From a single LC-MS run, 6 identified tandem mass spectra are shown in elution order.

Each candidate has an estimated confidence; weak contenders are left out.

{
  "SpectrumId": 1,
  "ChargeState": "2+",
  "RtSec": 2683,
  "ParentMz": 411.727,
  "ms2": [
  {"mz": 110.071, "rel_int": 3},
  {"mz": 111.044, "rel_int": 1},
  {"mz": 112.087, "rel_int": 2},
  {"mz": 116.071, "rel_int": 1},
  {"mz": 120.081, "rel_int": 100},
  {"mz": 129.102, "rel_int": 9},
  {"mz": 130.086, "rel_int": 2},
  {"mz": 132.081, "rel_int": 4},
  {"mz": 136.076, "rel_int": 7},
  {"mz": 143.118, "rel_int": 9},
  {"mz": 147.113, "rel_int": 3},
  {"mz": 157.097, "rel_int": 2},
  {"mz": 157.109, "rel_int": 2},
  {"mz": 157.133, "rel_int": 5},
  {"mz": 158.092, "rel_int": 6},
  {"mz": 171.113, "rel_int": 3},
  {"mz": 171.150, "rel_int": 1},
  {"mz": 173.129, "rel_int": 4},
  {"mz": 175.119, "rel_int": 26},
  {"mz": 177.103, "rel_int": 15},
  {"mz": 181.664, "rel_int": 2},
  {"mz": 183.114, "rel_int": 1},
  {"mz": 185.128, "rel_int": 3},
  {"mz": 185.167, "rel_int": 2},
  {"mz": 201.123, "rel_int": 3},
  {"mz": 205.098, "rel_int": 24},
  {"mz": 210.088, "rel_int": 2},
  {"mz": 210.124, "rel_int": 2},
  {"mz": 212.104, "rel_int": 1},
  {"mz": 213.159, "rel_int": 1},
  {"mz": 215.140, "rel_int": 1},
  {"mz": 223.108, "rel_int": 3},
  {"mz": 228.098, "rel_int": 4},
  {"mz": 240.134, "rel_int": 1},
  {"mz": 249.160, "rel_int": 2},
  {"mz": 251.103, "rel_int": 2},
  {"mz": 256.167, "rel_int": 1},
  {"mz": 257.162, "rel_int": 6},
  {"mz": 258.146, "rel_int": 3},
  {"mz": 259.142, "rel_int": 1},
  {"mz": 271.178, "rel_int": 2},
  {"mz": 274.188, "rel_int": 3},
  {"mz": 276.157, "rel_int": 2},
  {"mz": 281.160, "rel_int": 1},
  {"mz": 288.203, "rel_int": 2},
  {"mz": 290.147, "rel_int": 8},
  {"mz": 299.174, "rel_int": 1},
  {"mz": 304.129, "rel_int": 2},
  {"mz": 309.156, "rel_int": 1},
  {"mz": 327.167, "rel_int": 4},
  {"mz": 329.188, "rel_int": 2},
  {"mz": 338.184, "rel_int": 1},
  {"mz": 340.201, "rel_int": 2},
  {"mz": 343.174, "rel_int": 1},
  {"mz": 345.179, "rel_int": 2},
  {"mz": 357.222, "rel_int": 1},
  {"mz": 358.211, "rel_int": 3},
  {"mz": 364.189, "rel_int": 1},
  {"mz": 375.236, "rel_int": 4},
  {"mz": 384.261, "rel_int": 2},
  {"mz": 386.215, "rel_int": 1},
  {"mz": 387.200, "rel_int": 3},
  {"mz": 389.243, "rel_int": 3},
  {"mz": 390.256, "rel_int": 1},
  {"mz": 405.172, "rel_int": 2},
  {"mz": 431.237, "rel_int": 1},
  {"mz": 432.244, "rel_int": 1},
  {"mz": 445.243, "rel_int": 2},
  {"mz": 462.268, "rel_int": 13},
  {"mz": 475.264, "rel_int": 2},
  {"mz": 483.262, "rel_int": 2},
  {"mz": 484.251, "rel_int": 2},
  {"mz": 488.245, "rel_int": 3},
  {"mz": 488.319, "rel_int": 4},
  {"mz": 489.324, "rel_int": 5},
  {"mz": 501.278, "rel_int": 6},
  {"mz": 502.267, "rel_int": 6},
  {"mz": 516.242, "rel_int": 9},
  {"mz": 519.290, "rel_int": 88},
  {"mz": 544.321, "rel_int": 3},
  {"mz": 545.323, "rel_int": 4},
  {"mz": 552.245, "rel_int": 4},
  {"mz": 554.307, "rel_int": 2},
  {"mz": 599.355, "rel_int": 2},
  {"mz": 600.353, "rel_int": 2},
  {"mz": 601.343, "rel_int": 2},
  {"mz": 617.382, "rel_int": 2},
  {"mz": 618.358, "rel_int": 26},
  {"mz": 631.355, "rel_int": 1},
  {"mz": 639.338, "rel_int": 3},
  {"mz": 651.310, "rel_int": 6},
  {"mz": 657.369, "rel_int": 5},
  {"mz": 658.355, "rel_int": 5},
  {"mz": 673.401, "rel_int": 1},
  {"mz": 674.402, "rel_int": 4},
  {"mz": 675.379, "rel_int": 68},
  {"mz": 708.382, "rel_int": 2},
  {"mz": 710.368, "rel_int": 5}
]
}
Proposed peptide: FGVGSTVR
Match probability: 99%
Modifications: none
Chemical formula: C36H59N11O11
Neutral mass: 821.439 Da
Fragment annotation: 175.119: y1+, 274.188: y2+, 375.236: y3+, 462.268: y4+, 519.290: y5+, 618.358: y6+, 675.379: y7+, 205.098: b2+, 157.109: y1-H2O+, 158.092: y1-NH3+, 257.162: y2-NH3+, 357.222: y3-H2O+, 358.211: y3-NH3+, 445.243: y4-NH3+, 501.278: y5-H2O+, 502.267: y5-NH3+, 600.353: y6-H2O+, 657.369: y7-H2O+, 658.355: y7-NH3+, 329.188: y7-H2O++, 343.174: b4-H2O+, 177.103: a2+, 129.102: int GV-CO, 157.097: int GV, 173.129: int TV-CO, 183.114: int TV-H2O, 201.123: int TV, 345.179: int VGST, 112.087: immonium R-NH3, 120.081: immonium F

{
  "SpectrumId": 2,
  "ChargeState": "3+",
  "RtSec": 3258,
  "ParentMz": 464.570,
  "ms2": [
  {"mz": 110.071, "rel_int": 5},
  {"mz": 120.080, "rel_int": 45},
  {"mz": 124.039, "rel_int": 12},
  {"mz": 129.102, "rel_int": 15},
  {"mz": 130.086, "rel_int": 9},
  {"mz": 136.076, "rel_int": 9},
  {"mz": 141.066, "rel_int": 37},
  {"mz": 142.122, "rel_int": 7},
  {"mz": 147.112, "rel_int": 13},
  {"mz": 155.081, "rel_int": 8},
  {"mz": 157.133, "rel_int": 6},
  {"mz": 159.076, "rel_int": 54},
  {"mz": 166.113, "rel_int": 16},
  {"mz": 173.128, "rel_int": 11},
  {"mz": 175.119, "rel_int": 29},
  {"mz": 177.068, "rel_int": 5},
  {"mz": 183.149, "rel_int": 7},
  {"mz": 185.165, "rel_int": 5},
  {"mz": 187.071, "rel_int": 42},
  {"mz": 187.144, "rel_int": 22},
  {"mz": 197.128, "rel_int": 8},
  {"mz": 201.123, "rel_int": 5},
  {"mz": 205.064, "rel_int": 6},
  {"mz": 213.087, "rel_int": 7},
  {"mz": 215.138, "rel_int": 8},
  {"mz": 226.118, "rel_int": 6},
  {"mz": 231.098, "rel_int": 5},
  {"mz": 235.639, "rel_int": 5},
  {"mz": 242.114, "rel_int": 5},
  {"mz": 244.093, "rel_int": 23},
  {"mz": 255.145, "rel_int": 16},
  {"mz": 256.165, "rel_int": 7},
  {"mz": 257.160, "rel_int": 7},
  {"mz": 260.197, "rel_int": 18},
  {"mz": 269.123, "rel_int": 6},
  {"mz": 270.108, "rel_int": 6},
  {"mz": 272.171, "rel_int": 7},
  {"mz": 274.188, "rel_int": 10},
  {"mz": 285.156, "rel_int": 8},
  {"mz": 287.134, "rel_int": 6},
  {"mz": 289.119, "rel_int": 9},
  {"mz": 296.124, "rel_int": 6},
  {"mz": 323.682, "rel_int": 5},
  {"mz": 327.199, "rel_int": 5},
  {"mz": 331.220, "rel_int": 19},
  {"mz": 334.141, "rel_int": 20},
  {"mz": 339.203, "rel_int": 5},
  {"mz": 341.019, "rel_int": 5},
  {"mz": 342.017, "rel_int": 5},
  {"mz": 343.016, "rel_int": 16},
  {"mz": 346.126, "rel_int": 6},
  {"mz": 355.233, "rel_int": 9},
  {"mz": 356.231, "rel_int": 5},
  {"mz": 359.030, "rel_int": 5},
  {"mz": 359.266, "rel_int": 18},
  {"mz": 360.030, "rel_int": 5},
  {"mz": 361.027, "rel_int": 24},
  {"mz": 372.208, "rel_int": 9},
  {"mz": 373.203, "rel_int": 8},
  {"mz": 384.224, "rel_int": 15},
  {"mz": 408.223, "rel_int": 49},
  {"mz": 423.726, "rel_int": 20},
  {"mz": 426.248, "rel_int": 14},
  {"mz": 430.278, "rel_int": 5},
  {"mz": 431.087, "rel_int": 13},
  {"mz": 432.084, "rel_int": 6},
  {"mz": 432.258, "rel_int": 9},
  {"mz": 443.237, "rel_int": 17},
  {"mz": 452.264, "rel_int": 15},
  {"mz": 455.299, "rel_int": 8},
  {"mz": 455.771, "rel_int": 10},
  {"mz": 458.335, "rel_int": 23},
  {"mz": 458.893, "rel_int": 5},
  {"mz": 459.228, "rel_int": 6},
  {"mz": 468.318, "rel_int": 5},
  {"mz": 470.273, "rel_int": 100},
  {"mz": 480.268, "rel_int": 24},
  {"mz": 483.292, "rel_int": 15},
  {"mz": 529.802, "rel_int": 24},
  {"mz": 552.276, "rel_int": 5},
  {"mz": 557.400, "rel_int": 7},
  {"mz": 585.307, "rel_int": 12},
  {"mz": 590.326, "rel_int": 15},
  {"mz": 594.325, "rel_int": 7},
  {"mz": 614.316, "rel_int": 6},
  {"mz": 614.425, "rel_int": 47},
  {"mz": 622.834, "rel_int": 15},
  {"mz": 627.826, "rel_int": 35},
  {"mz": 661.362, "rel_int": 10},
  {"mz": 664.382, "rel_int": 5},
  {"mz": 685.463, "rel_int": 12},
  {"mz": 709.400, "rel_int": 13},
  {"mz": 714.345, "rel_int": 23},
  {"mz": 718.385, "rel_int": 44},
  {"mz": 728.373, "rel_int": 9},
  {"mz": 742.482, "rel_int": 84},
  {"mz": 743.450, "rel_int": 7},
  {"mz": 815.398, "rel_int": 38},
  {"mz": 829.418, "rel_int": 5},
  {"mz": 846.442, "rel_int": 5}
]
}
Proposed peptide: M[Oxidation]GEVLTGELDRR
Match probability: 90%
Modifications: oxidation on M1
Chemical formula: C56H98N18O21S
Neutral mass: 1390.688 Da
Fragment annotation: 175.119: y1+, 331.220: y2+, 166.113: y2++, 373.203: y6++, 846.442: y7+, 423.726: y7++, 480.268: y8++, 529.802: y9++, 594.325: y10++, 622.834: y11++, 205.064: b2+, 728.373: y6-NH3+, 829.418: y7-NH3+, 614.316: y11-NH3++, 141.066: b2-CH4SO+, 270.108: b3-CH4SO+, 177.068: a2+, 443.237: precursor-CH4SO+++, 458.893: precursor-NH3+++, 459.228: precursor-NH3+++ isotope
Probably mixed in: GEGAGVVVLK (2+, m/z 464.78): 147.112: y1+, 187.071: b2+, 244.093: b3+, 260.197: y2+, 359.266: y3+, 458.335: y4+, 557.400: y5+, 614.425: y6+, 685.463: y7+, 742.482: y8+

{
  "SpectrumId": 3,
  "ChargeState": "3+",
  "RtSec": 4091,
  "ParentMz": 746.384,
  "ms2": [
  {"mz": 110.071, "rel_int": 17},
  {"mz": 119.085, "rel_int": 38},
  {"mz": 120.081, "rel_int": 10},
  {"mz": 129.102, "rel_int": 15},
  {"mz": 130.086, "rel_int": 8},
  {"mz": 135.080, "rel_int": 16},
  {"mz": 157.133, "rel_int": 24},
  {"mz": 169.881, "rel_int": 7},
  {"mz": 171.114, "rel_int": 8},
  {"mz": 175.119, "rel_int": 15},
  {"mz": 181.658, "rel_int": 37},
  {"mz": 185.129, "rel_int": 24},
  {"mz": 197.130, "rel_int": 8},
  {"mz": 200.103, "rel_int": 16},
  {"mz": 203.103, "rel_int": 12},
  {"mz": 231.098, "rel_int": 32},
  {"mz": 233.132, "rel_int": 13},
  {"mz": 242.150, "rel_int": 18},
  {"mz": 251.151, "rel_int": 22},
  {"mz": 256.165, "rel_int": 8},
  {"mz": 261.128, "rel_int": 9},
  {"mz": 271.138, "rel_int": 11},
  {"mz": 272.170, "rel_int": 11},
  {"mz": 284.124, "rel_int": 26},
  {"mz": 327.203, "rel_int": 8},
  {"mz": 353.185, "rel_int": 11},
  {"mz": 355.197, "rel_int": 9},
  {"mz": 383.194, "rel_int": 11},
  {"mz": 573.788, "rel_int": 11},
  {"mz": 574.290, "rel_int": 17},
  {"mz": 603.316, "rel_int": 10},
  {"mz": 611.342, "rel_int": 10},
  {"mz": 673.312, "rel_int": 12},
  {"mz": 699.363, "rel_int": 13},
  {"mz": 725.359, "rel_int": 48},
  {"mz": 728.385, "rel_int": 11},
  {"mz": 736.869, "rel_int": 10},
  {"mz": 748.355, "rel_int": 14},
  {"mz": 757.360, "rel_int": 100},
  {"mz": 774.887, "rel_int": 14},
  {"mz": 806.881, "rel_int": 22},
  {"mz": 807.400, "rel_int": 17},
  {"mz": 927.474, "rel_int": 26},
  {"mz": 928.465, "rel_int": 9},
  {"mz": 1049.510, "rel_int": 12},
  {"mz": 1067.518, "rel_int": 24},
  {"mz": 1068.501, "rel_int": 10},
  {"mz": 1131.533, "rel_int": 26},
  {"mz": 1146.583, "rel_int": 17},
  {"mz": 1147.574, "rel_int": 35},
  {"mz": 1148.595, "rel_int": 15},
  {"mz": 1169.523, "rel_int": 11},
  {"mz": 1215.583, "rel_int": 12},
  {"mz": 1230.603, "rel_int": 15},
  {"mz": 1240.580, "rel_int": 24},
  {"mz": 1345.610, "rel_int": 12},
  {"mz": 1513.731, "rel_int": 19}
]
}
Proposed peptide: AIAQAAVVPADVGM[Oxidation]VEGHGTATR
Match probability: 90%
Modifications: oxidation on M14
Chemical formula: C94H157N29O32S
Neutral mass: 2236.130 Da
Fragment annotation: 175.119: y1+, 699.363: y7+, 927.474: y9+, 1131.533: y11+, 1230.603: y12+, 1345.610: y13+, 673.312: y13++, 1513.731: y15+, 757.360: y15++, 806.881: y16++, 185.129: b2+, 256.165: b3+, 725.359: y15-CH4SO++, 748.355: y15-H2O++, 157.133: a2+, 242.150: int AAV, 271.138: int AQA, 284.124: int PAD, 383.194: int VPAD, 110.071: immonium H

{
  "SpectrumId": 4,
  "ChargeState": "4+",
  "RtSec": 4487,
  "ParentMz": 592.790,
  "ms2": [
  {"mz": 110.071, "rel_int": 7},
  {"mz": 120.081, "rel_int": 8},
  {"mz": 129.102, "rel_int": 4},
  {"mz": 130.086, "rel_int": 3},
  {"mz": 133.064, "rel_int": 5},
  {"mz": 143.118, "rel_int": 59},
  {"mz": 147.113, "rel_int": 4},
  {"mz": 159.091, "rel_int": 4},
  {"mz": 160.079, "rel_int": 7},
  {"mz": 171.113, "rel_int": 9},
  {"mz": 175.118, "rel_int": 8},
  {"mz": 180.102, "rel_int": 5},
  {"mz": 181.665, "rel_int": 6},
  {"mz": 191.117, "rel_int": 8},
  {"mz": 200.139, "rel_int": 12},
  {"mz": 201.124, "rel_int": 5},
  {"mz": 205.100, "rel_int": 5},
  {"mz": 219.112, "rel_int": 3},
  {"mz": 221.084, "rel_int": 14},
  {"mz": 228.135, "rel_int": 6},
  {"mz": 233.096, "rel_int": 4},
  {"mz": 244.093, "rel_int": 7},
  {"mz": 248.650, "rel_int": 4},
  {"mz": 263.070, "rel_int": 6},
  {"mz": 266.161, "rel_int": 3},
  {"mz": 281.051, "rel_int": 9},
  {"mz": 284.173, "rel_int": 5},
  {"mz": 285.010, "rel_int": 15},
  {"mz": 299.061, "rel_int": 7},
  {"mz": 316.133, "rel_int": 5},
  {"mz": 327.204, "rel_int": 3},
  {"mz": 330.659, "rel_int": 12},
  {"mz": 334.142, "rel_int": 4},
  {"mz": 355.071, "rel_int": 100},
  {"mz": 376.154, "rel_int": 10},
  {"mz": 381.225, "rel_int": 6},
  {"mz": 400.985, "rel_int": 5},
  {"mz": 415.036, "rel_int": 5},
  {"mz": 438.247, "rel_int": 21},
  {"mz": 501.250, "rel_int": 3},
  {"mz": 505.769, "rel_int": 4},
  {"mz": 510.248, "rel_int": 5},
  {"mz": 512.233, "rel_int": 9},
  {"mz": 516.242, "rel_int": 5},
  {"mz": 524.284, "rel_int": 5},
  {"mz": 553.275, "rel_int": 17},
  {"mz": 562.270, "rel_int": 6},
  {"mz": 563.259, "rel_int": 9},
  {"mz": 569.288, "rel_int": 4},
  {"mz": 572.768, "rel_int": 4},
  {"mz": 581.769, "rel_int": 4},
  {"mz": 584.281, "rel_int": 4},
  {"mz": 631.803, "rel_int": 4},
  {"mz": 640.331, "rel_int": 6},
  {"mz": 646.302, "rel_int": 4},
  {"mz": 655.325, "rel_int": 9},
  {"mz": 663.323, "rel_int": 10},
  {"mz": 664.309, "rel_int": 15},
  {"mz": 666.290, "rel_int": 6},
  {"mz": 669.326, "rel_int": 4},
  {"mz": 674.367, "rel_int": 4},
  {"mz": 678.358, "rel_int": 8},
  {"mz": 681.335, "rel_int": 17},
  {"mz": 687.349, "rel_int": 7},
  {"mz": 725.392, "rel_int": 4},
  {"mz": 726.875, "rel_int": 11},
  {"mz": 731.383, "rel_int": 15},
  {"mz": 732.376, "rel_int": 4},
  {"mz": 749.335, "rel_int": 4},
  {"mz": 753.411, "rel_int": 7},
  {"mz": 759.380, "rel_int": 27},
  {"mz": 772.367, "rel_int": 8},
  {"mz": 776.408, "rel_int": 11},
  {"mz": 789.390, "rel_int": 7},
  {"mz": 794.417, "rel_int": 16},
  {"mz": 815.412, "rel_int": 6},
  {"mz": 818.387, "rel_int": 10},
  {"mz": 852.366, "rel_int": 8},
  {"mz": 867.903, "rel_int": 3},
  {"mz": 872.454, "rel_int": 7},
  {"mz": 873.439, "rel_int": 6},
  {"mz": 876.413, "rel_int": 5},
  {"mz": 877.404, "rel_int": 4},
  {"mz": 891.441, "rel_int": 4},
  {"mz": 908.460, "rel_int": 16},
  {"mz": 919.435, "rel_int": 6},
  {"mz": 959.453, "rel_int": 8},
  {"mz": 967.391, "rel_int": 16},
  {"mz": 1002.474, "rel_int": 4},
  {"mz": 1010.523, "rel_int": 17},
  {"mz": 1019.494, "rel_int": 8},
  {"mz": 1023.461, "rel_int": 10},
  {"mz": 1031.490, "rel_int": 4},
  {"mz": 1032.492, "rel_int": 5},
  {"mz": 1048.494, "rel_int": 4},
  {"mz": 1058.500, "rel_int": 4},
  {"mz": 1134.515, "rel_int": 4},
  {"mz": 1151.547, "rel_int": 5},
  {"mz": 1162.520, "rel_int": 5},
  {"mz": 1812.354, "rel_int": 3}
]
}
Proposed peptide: GLMTTIHAYTQDQNLQDGPHK
Match probability: 99%
Modifications: none
Chemical formula: C101H158N30O34S
Neutral mass: 2367.131 Da
Fragment annotation: 147.113: y1+, 284.173: y2+, 381.225: y3+, 191.117: y3++, 438.247: y4+, 553.275: y5+, 681.335: y6+, 794.417: y7+, 908.460: y8+, 1151.547: y10+, 772.367: y13++, 876.413: y15++, 171.113: b2+, 129.102: y1-H2O+, 130.086: y1-NH3+, 266.161: y2-H2O+, 663.323: y6-H2O+, 664.309: y6-NH3+, 776.408: y7-H2O+, 891.441: y8-NH3+, 1019.494: y9-NH3+, 510.248: y9-NH3++, 1134.515: y10-NH3+, 867.903: y15-NH3++, 143.118: a2+, 316.133: int MTT-H2O, 334.142: int MTT, 110.071: immonium H
Probably mixed in: FRDGSPVIM[Oxidation]DLVSM[Oxidation]DNADAKR (4+, m/z 593.04): 175.118: y1+, 563.259: b5+, 759.380: b7+, 789.390: y7+, 1023.461: y9+

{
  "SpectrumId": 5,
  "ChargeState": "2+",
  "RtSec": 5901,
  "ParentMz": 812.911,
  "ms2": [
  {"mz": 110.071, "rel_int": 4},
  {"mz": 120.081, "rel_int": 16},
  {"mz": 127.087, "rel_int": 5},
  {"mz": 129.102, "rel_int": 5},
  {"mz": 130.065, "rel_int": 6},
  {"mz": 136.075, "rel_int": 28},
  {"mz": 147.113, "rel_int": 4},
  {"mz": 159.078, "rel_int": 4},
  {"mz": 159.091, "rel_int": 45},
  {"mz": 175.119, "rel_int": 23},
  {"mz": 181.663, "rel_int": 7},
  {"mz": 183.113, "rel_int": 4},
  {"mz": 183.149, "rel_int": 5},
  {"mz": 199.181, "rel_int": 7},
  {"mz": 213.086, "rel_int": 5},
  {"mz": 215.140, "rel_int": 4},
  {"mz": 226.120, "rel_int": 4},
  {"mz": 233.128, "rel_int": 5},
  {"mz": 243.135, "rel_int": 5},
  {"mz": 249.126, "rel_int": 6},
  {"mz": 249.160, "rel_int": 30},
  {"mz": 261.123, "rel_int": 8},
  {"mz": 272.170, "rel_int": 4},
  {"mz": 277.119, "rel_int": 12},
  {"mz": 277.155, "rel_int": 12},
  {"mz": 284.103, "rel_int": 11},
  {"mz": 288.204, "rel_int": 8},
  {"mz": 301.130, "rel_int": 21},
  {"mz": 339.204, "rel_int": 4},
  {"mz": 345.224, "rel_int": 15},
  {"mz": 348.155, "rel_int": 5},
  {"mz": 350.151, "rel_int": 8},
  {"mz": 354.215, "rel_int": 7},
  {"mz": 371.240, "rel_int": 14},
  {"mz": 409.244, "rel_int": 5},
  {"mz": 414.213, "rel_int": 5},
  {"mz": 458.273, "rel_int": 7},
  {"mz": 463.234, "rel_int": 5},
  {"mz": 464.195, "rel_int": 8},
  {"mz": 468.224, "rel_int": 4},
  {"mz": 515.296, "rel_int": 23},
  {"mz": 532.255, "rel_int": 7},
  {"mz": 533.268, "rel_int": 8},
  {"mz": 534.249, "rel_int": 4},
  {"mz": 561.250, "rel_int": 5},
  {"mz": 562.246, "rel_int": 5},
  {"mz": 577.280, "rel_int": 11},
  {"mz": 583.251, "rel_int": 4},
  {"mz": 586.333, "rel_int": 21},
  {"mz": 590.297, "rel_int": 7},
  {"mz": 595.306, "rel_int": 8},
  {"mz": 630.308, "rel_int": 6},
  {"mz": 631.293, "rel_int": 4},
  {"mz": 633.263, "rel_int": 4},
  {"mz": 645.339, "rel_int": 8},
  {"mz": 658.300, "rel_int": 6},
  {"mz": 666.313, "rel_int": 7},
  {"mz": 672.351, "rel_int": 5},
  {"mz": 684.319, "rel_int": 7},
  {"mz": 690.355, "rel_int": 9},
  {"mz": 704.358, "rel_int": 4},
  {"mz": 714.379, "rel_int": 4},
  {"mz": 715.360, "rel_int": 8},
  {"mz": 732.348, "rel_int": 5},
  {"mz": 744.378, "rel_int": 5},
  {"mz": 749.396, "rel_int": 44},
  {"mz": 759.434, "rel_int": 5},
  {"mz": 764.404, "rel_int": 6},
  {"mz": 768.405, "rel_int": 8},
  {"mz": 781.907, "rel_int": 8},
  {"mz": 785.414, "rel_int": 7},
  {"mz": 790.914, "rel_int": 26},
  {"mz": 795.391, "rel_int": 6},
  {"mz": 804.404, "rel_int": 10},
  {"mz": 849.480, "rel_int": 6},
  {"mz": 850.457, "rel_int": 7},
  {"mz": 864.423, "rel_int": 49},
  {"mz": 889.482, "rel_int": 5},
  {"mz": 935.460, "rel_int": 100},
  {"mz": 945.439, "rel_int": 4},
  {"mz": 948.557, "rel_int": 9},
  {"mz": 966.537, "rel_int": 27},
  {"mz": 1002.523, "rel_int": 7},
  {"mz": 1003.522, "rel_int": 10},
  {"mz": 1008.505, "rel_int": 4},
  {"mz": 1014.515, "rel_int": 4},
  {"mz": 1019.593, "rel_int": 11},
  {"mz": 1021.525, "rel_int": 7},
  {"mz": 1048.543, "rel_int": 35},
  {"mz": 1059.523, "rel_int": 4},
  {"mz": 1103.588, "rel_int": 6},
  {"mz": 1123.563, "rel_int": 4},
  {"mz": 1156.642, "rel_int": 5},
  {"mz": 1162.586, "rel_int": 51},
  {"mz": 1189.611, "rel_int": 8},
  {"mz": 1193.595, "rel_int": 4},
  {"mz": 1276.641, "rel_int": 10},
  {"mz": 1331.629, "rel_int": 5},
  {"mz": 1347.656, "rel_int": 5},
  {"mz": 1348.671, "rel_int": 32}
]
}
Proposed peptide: LYWNLADYAGSPVR
Match probability: 99%
Modifications: none
Chemical formula: C76H109N19O21
Neutral mass: 1623.807 Da
Fragment annotation: 175.119: y1+, 371.240: y3+, 458.273: y4+, 515.296: y5+, 586.333: y6+, 749.396: y7+, 864.423: y8+, 935.460: y9+, 1048.543: y10+, 1162.586: y11+, 1348.671: y12+, 277.155: b2+, 463.234: b3+, 577.280: b4+, 690.355: b5+, 354.215: y3-NH3+, 1331.629: y12-NH3+, 672.351: b5-H2O+, 744.378: b6-NH3+, 249.160: a2+, 804.404: precursor-NH3++, 301.130: int WN, 350.151: int YW, 414.213: int WNL, 464.195: int YWN, 136.075: immonium Y, 159.091: immonium W

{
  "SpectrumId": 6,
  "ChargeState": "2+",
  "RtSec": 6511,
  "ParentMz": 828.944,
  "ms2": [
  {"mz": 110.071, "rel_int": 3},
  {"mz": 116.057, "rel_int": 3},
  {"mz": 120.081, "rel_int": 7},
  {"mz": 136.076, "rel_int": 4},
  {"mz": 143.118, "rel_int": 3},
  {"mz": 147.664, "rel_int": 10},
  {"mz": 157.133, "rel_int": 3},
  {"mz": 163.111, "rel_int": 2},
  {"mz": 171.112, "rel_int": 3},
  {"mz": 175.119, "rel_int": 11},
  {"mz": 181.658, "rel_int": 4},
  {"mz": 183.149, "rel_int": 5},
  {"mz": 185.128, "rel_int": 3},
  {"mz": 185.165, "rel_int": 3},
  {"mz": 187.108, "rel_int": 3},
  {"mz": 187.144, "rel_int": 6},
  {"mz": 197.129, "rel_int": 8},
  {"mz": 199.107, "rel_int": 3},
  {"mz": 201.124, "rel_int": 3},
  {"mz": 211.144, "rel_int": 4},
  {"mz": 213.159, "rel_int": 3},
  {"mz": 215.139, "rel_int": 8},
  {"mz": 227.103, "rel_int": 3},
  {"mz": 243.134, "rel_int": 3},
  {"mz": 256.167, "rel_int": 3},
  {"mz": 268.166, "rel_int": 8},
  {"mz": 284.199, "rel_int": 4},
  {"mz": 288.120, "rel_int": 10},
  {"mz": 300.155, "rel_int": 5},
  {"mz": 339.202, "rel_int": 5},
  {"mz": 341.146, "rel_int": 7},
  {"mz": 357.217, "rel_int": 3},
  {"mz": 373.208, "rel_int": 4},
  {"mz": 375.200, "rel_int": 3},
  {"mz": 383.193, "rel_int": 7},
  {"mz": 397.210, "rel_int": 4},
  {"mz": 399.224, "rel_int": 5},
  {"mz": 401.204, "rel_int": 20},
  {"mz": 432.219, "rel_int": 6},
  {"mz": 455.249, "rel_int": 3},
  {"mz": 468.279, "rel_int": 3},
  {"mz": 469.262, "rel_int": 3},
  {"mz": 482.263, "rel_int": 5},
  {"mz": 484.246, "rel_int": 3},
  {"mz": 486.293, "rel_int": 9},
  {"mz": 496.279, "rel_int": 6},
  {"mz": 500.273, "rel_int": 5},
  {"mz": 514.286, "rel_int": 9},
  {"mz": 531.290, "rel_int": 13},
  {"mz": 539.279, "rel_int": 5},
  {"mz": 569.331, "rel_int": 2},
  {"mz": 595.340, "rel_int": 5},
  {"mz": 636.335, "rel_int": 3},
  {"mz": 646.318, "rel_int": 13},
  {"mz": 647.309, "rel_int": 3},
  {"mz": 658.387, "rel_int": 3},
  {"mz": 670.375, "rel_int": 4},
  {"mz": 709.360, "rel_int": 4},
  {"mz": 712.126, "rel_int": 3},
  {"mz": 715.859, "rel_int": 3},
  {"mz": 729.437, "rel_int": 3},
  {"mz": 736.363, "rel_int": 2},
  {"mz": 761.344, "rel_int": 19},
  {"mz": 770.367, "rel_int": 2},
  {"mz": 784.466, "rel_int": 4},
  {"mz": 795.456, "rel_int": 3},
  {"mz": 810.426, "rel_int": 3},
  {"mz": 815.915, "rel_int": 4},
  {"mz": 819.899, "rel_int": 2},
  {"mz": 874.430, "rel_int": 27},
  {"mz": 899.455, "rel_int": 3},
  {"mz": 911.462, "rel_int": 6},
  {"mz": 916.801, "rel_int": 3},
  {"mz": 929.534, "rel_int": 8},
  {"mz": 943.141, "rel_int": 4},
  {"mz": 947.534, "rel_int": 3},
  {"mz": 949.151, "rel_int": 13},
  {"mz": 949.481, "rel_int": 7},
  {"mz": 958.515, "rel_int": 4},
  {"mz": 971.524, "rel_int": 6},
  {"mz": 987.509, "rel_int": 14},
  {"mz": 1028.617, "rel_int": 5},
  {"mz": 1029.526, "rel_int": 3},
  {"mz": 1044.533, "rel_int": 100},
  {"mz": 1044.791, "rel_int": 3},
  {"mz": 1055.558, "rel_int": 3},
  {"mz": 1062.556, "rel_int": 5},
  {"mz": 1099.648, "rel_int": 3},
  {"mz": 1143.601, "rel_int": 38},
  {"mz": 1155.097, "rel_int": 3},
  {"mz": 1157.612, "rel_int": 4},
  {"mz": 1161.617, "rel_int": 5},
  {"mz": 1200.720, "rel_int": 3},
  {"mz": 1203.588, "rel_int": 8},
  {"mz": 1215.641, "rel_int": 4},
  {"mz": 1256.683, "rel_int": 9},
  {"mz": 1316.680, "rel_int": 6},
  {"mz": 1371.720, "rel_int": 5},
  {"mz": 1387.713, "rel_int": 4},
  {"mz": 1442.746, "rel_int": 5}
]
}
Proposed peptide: LTADLVGLLDDVGAER
Match probability: 99%
Modifications: none
Chemical formula: C71H121N19O26
Neutral mass: 1655.873 Da
Fragment annotation: 175.119: y1+, 375.200: y3+, 432.219: y4+, 531.290: y5+, 646.318: y6+, 761.344: y7+, 874.430: y8+, 987.509: y9+, 1044.533: y10+, 1143.601: y11+, 1256.683: y12+, 1371.720: y13+, 1442.746: y14+, 215.139: b2+, 401.204: b4+, 514.286: b5+, 670.375: b7+, 197.129: b2-H2O+, 268.166: b3-H2O+, 383.193: b4-H2O+, 496.279: b5-H2O+, 595.340: b6-H2O+, 187.144: a2+, 373.208: a4+, 486.293: a5+, 143.118: int GL-CO, 171.112: int GL, 185.165: int LV-CO, 213.159: int LV, 284.199: int GLL, 288.120: int TAD, 300.155: int ADL, 399.224: int ADLV

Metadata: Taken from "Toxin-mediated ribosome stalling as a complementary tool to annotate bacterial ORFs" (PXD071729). This sample is of Mycobacterium tuberculosis H37Rv origin. Digestion enzyme: trypsin. Data acquired on Orbitrap Eclipse.